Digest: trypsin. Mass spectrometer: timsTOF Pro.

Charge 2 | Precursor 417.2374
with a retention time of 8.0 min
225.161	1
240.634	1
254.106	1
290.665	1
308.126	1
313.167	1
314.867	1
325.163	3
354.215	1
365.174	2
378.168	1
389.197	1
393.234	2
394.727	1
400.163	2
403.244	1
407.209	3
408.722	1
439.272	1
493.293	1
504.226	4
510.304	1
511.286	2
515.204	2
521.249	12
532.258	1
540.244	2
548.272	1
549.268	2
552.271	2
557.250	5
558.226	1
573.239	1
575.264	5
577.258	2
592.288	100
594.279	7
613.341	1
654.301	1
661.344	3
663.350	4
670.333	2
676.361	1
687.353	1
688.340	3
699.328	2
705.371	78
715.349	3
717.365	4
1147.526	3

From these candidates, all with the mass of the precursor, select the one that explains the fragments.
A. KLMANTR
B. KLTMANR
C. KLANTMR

KLANTMR, candidate C. The matched b and y ions number 2 for A, 2 for B and 4 for C.

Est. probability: 99%
Fragment matches: y3 = 407.209 | y4 = 521.249 | y5 = 592.288 | y6 = 705.371 | y3-H2O = 389.197 | y4-NH3 = 504.226 | y5-NH3 = 575.264 | y6-H2O = 687.353 | y6-NH3 = 688.340 | b2-NH3 = 225.161 | b5-H2O = 510.304 | b5-NH3 = 511.286 | precursor-NH3²⁺ = 408.722